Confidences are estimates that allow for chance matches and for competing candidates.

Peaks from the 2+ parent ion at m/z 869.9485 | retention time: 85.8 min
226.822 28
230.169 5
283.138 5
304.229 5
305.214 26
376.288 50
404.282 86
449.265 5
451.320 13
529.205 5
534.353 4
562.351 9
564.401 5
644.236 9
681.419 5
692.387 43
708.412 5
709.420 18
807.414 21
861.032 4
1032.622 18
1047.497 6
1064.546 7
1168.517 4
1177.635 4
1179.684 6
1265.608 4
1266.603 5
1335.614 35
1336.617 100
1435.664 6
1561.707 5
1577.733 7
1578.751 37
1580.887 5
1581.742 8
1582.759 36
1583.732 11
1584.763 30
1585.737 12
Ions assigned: y5 (692.387); y6 +D (807.414); y11 (1335.614); b1 +[TMTpro]-V (404.282); b9 (1265.608); a1 (376.288); int. PAN (283.138); int. PANMD (529.205); int. PANMDD (644.236); whole tag (305.214); b9 M+1 (1266.603)
Candidates: {"[TMTpro]-VPANMDDFAWLR": "fairly high"}
Modifications: a TMTpro tag on the N-terminus
Chemical formula: C73[13C]7H120N18[15N]2O21S
Calculated monoisotopic mass: 1737.8833 Da
Precursor error: -0.5 ppm
Share of listed intensity explained: 42%
Protein: Signal peptidase I (lepB, Q6MPK1)
Precursor neutral mass: 1737.882 Da

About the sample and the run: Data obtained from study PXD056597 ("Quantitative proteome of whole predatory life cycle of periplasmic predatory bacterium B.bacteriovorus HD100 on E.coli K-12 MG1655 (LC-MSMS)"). Origin (species): Bdellovibrio bacteriovorus HD100. Sample details: strain: HD100 and K-12 MG1655; material: cell pellet; genotype: wild type; medium: Ca/HEPES buffer. Protein digestion was performed with trypsin. MS instrument: Orbitrap Fusion Lumos.